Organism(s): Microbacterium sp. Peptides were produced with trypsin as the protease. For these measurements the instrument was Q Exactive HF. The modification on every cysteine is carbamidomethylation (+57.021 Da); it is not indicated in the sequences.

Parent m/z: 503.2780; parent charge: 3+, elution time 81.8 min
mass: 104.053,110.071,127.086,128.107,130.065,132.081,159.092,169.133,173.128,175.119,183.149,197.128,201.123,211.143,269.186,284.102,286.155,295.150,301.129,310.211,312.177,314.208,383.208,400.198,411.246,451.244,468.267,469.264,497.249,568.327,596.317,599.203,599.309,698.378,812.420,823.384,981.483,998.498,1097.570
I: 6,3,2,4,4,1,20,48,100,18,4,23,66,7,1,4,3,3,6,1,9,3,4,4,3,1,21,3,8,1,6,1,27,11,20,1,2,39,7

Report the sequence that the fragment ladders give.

The neutral mass calculated from the precursor m/z 503.2780 and charge 3+ is 1506.812 Da.

y ladder (C-terminus first), start = water + proton (19.018):
y1 175.119: +156.101 = R
y2 312.177: +137.058 = H
y3 411.246: +99.069 = V
y4 468.267: +57.021 = G
y5 599.309: +131.042 = M
y6 698.378: +99.069 = V
y7 812.420: +114.042 = N
y8 998.498: +186.078 = W
What is left from the last y ion to MH+: 509.32 = a stretch that the mass alone does not identify

With a proton (1.007) as the starting point, the b ladder from the N-terminus reads:
b2 201.123: +200.116 = possibly L/I + S, or T + V (order not shown)
b3 314.208: +113.085 = L/I

b 314.208 plus y 998.498 differs from the neutral mass plus two protons by 196.12 = possibly P + V (order not shown)

Partial sequence: [200.116]L[196.12]WNVMGVHR. Mass does not tell L from I, so L stands for either.

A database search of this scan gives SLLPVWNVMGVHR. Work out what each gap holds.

200.116 = SL (calculated 200.116)
196.12 = PV (calculated 196.121)
The whole peptide comes to 1506.813 Da, against 1506.812 measured.

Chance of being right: 0.99
Fragment matches: 104.05: Imm-M, 110.07: Imm-H, 159.09: Imm-W, 169.13: internal PV-CO, 173.13: a2, 175.12: y1, 183.15: internal LP-CO, 197.13: internal PV, 201.12: b2, 211.14: internal LP, 286.16: internal VW, 295.15: y2-NH3, 301.13: internal WN, 310.21: internal LPV, 312.18: y2, 314.21: b3, 383.21: internal PVW, 400.20: internal VWN, 411.25: y3, 451.24: y4-NH3, 468.27: y4, 497.25: internal PVWN, 596.32: internal PVWNV, 599.31: y5, 698.38: y6, 812.42: y7, 998.50: y8